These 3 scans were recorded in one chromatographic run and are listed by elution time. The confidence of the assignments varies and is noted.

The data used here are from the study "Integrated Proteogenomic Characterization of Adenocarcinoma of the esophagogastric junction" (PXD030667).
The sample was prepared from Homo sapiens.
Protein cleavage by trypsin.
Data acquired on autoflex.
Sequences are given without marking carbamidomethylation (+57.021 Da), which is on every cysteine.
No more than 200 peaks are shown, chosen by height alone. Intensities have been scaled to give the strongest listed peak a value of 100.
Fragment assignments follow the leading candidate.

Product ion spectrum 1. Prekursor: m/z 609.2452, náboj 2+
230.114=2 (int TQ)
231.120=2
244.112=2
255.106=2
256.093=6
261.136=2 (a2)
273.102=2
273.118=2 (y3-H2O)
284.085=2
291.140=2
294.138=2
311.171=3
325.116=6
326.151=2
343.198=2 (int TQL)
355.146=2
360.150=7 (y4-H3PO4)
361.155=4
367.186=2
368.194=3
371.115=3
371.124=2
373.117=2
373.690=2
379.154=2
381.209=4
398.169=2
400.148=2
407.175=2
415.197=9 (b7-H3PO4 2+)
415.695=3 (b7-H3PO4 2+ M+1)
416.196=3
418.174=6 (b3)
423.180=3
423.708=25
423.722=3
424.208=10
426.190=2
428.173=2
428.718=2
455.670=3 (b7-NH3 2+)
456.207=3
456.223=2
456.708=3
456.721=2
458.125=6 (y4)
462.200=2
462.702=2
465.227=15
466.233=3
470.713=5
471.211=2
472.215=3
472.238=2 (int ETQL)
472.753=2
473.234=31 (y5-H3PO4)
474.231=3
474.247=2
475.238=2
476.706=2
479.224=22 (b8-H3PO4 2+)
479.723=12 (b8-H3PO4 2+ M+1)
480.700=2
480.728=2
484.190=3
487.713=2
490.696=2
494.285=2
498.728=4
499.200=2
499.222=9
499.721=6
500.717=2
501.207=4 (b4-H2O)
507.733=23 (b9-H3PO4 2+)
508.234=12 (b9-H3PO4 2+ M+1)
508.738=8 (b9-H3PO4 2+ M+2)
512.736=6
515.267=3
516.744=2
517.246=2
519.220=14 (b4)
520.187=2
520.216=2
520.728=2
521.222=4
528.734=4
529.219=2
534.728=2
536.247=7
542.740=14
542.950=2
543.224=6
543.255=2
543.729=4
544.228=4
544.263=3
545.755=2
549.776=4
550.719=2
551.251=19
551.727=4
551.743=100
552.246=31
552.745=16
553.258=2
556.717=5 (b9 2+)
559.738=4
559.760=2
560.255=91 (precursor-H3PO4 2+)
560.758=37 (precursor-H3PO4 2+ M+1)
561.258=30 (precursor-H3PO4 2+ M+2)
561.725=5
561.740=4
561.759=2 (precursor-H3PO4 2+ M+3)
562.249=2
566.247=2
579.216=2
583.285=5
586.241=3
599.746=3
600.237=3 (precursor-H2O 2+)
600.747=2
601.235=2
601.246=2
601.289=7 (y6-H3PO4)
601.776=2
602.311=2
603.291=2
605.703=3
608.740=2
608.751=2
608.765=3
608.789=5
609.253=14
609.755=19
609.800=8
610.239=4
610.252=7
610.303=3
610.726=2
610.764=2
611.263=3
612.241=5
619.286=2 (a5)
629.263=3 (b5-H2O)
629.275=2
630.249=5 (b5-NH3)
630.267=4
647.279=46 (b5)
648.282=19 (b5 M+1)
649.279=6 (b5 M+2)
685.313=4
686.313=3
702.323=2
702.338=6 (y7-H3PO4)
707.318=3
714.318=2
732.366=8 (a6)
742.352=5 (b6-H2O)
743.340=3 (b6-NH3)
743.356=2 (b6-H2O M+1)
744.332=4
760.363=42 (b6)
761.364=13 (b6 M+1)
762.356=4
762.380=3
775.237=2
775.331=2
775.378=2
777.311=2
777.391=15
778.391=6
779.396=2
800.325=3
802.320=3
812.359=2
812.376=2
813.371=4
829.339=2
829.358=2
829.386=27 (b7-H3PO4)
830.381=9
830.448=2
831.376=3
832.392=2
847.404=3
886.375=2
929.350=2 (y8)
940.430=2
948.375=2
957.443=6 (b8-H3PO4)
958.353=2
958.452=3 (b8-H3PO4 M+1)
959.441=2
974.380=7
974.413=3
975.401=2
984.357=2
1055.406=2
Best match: KCETQLS[Phospho]QGS
Conf.: almost certain
Next best: nothing close
Modified residues: phosphorylation on S7
Intensity explained: 43%
Backbone bonds with an ion: 6 of 9

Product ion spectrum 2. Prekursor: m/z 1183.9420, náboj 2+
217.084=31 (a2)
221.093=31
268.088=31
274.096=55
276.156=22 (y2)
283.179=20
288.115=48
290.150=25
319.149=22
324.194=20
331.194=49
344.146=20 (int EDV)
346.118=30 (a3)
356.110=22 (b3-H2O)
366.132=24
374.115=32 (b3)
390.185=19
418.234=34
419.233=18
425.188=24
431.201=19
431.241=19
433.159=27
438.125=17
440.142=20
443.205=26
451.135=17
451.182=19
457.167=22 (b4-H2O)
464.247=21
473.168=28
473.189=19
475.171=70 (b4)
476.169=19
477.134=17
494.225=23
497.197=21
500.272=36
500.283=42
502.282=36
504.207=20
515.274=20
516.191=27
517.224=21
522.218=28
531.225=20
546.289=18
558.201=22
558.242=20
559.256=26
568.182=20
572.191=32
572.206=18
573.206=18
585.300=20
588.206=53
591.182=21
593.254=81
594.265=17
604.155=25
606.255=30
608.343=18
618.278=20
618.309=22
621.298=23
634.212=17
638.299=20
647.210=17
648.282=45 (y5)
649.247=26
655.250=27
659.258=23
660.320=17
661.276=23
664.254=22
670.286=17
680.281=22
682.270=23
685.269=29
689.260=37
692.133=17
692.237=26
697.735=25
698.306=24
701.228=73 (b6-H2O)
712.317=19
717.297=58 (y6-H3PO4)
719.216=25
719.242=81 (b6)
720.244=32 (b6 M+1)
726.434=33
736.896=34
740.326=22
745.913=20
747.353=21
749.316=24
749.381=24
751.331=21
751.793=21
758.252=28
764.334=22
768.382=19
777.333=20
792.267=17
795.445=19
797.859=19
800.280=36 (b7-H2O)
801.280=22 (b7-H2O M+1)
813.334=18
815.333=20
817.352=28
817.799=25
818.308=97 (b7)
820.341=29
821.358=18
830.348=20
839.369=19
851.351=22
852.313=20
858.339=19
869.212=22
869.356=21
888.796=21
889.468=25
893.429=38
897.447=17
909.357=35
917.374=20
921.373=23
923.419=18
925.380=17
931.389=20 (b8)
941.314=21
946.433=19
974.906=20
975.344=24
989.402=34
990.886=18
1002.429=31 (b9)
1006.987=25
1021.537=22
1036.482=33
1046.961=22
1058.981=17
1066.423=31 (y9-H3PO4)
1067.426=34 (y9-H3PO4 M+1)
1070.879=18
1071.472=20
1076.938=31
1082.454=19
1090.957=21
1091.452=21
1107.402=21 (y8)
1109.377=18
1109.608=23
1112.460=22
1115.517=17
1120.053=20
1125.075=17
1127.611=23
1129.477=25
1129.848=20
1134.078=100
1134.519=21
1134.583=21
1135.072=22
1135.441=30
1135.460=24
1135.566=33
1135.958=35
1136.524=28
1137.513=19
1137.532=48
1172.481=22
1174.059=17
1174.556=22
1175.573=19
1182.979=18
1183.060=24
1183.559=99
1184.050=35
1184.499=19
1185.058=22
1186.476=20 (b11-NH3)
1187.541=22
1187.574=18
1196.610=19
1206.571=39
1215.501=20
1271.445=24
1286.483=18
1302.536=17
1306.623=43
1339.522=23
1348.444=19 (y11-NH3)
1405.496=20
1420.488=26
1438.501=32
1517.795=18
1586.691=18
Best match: DEETEDVLASNGYES[Phospho]DEQEK
Conf.: highly likely
Next best: nothing close
Modified residues: phosphorylation on S15
Intensity explained: 16%
Backbone bonds with an ion: 9 of 19

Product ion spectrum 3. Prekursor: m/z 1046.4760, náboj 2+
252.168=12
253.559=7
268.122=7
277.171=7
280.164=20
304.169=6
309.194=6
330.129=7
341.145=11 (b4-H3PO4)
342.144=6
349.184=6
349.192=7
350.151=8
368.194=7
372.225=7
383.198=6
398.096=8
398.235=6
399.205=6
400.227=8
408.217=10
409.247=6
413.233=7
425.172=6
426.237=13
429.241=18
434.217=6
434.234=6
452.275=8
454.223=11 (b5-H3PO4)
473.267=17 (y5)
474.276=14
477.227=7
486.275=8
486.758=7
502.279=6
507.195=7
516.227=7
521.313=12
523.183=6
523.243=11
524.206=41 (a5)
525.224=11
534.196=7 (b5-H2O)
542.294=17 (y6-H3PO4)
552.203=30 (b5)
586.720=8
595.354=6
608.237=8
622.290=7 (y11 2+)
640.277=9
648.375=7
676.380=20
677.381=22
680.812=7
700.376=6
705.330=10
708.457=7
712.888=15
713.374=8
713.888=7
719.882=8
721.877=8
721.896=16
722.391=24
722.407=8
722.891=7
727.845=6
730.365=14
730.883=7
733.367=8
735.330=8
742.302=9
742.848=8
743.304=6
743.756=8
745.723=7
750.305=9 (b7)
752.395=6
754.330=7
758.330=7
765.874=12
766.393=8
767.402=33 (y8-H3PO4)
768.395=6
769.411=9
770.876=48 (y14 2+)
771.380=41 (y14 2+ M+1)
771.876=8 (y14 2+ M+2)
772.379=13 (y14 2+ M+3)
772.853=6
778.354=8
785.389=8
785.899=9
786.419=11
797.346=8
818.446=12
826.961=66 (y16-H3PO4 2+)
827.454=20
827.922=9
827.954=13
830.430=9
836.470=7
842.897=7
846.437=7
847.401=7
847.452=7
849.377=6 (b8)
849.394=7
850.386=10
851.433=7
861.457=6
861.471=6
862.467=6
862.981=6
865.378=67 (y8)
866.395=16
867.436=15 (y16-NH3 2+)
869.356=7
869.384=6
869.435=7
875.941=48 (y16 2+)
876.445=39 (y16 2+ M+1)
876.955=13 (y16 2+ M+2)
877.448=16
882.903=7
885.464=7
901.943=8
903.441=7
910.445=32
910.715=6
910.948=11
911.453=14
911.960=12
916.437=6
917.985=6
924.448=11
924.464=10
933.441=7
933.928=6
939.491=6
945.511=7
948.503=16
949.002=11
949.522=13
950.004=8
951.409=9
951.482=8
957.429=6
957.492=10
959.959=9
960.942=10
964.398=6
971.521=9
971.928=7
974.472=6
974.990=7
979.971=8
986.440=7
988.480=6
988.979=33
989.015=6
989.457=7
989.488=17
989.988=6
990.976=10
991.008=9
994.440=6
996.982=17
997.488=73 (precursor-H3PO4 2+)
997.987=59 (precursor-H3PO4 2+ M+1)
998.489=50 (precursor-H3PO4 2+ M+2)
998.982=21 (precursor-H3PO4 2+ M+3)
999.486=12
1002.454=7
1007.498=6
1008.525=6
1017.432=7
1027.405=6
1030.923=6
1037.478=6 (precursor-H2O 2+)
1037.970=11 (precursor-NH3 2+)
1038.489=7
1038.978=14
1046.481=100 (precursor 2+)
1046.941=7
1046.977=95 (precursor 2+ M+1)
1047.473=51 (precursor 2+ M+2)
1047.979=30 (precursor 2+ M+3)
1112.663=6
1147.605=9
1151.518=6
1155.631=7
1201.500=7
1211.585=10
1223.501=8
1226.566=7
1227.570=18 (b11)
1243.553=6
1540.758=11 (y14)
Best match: S[Phospho]SSPLPTVQLHPQS[Phospho]PTAGK
Conf.: more likely than not
Next best: SSS[Phospho]PLPTVQLHPQS[Phospho]PTAGK - less likely
The doubt is over which residue is modified.